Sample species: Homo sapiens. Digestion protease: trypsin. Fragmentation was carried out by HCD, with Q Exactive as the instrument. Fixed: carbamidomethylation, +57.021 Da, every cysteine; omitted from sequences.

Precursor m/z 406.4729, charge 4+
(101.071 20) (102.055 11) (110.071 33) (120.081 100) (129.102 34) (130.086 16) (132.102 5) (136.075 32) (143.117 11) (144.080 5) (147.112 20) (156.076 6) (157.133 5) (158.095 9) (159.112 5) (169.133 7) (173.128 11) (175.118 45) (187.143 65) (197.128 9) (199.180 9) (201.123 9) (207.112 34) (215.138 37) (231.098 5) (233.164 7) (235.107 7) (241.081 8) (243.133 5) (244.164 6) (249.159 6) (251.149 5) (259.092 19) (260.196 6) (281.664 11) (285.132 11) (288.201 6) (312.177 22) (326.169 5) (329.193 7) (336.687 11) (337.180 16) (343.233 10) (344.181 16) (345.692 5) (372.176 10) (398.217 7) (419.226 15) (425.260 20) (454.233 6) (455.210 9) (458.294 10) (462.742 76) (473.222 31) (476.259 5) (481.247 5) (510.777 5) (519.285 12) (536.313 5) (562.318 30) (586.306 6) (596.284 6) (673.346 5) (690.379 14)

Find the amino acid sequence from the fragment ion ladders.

For the precursor at m/z 406.4729 in charge state 4+, the neutral mass is 1621.862 Da.

y ladder, starting at 19.018 for water plus a proton, read from the C-terminus:
y1 175.118: +156.100 = R
y2 312.177: +137.059 = H
y3 425.260: +113.083 = L/I
y4 562.318: +137.058 = H
y5 690.379: +128.061 = Q
Gap from the last y ion to MH+: 932.49 = unidentified residues

b series, read from the N-terminus, starting from a proton (1.007):
b2 215.138: +214.131 = a gap that may be L/I + T (this step gives no order)
b3 344.181: +129.043 = E
b4 473.222: +129.041 = E
b5 586.306: +113.084 = L/I

The complement of y 690.379 lies 347.19 from b 586.306: unidentified residues

Sequence with mass gaps: <gap 214.131>EEL<gap 347.19>QHLHR. L is written for L/I.

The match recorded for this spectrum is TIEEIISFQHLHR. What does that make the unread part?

TI weighs 214.132, for the gap of 214.131.
ISF weighs 347.185, for the gap of 347.19.
Total: 1621.858 Da calculated, 1621.862 Da from the precursor.

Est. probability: 99%
Interpreted peaks: immonium Q = 101.071 | immonium E = 102.055 | immonium H = 110.071 | immonium F = 120.081 | int IS-CO = 173.128 | y_1 = 175.118 | a_2 = 187.143 | b_2-H2O = 197.128 | int IS = 201.123 | int SF-CO = 207.112 | b_2 = 215.138 | int EE-CO = 231.098 | int SF = 235.107 | int EE-H2O = 241.081 | int IE = 243.133 | int HL = 251.149 | int EE = 259.092 | y_4++ = 281.664 | y_2 = 312.177 | b_3-H2O = 326.169 | y_5-NH3++ = 337.180 | b_3 = 344.181 | y_5++ = 345.692 | int IEE = 372.176 | y_6++ = 419.226 | y_3 = 425.260 | y_7-NH3++ = 454.233 | b_4-H2O = 455.210 | y_7++ = 462.742 | b_4 = 473.222 | y_8++ = 519.285 | y_4 = 562.318 | b_5 = 586.306 | y_5-NH3 = 673.346 | y_5 = 690.379